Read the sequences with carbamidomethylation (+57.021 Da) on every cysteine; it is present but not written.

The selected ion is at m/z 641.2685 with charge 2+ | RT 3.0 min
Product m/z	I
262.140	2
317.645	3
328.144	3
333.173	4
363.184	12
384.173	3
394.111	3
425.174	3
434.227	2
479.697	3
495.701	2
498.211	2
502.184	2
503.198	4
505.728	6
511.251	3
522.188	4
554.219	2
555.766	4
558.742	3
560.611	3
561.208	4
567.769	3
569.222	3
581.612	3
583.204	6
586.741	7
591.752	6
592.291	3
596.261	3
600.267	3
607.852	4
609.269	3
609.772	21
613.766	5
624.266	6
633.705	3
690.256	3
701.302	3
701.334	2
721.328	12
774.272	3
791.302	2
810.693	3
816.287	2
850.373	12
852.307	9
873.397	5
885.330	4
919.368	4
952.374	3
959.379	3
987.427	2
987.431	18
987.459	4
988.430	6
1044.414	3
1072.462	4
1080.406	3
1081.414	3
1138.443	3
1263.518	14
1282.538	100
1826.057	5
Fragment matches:
m/z 987.431: y8
m/z 721.328: y6
m/z 850.373: y7
m/z 363.184: y3
m/z 988.430: y8 isotope
m/z 919.368: b7
m/z 561.208: b4
m/z 690.256: b5
m/z 558.742: y9-H2O 2+
m/z 592.291: y5
m/z 609.269: p-CH4SO 2+
m/z 262.140: y2
m/z 502.184: b8-NH3 2+
m/z 791.302: b6
Hits:
1) M[Oxidation]FHEETQTDK, probability 0.99
Modifications: oxidation on M1; Molecular formula: C53H80N14O21S; Precursor error: -9.3 ppm; Explained intensity: 22%; Backbone bonds with an ion: 7 of 9; From protein: C-1-tetrahydrofolate synthase, cytoplasmic (MTHFD1, A4FUD0); Precursor neutral mass: 1280.522 Da

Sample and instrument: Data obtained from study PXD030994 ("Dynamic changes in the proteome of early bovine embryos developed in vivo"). The biological source of the sample is Bos taurus. The study follows proteome changes across preimplantation development of bovine embryos produced in vivo in superovulated, inseminated donor cows. Pools of embryos at successive stages (8-12 cell, morula, compact morula, blastocyst in these runs) were compared by label-free spectral counting, with pairwise comparisons between consecutive stages. Experimental condition: strain: Holstein (donor dams); material: pooled embryos; setting: developed in vivo; time: blastocyst. Protease: trypsin. Spectra were acquired on timsTOF Pro.